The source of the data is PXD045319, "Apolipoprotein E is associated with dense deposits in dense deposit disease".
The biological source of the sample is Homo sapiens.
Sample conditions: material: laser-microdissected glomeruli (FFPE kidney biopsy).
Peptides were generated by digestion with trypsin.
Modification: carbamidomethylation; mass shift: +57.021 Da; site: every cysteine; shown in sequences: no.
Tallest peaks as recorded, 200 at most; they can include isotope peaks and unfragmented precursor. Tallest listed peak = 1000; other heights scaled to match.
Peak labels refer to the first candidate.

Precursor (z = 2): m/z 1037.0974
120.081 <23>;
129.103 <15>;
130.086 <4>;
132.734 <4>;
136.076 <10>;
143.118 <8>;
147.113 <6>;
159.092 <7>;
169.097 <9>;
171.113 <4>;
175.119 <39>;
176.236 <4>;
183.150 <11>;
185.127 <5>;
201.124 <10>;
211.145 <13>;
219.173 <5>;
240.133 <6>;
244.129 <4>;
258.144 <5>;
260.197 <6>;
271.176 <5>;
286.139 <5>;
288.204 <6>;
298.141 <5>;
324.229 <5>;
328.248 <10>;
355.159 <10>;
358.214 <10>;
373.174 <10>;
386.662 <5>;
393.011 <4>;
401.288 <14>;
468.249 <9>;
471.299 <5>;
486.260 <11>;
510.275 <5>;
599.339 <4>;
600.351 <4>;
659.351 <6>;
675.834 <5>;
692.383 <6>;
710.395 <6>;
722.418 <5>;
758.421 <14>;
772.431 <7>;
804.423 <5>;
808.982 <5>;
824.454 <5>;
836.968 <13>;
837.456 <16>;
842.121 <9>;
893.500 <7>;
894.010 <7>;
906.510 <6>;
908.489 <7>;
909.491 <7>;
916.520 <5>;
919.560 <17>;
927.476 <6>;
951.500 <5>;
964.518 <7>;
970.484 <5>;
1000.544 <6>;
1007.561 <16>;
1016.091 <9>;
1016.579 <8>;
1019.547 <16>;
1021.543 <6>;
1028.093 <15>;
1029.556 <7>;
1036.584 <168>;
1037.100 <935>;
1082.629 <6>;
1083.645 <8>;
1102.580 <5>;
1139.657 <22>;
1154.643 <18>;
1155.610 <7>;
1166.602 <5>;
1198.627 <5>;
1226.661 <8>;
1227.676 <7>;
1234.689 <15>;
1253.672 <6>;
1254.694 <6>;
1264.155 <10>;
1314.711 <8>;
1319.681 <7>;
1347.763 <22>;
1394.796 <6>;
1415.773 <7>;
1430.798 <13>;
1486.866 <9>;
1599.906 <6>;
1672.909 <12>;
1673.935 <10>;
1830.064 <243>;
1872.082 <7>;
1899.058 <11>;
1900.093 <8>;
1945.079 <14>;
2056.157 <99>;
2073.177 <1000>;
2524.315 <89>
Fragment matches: 175.12 (y1 +R); 288.20 (y2 +L); 401.29 (y3 +L); 919.56 (y7); 1234.69 (y9 +WE); 1347.76 (y10 +L); 808.98 (y12^2 +IR); 1830.06 (y14 +NV); 1945.08 (y15 +D); 244.13 (b2 +KD); 1154.64 (b9); 659.35 (b10^2 +Y); 1430.80 (b11 +L); 772.43 (b12^2 +L); 1672.91 (b13 +E); 836.97 (b13^2); 893.50 (b14^2 +L); 1899.06 (b15 +L); 271.18 (y2-17); 1486.87 (y11-17); 1599.91 (y12-17); 964.52 (y15-17^2); 1007.56 (b8-18); 1028.09 (prec-18^2); 1037.10 (prec^2); 2073.18 (prec); 136.08 (Imm-Y); 159.09 (Imm-W); 894.01 (b14^2+i)
Best match: KDNVIRLWEYLLELLR (prob. 99%)
Molecular formula: C97H157N25O25
Calculated monoisotopic mass: 2072.1782 Da
Precursor mass error: +1.0 ppm
Protein's organism: Homo sapiens
Measured neutral mass: 2072.180 Da
Stretches of unproven order: N3-V4, I5-R6, W8-E9